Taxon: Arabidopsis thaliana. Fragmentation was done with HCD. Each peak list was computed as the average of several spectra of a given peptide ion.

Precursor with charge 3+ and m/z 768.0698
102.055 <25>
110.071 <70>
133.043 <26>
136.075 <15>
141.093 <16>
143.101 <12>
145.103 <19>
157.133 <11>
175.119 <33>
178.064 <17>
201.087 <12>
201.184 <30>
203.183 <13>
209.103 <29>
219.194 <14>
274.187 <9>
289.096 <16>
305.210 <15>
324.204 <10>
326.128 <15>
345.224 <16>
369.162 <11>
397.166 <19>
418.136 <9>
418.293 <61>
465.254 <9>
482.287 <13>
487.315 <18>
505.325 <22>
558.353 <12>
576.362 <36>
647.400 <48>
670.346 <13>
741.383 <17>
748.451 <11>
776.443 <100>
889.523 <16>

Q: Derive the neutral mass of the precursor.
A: Take the m/z, subtract 1.00728, multiply what remains by 3, and you get 2301.188 Da.

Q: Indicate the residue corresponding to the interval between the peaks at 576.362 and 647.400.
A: Here the gap is 71.038, a match for alanine (A) with its residue mass of 71.037.

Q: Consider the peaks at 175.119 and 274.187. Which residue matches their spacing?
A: gap=99.068; residue=valine (V); residue mass=99.068

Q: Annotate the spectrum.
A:
175.119 → y(1)
274.187 → y(2)
345.224 → y(3)
482.287 → y(4)
670.346 → y(6)
741.383 → y(7)
418.293 → b(1)
505.325 → b(2)
576.362 → b(3)
647.400 → b(4)
776.443 → b(5)
889.523 → b(6)
465.254 → y(4)-NH3
487.315 → b(2)-H2O
558.353 → b(3)-H2O
748.451 → a(5)
201.087 → internal AE
209.103 → internal HA
289.096 → internal C[Carbamidomethyl]Q
326.128 → internal GMH
397.166 → internal AGMH
418.136 → internal C[Carbamidomethyl]QE
102.055 → imm(E)
110.071 → imm(H)
133.043 → imm(C(cam))
305.210 → whole tag

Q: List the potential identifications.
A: {"[iTRAQ8plex]-ISAAEIAAIC[Carbamidomethyl]QEAGMHAVR": 0.99}

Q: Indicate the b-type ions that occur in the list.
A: b1, b2, b3, b4, b5 and b6.

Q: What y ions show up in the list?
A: y1, y2, y3, y4, y6 and y7.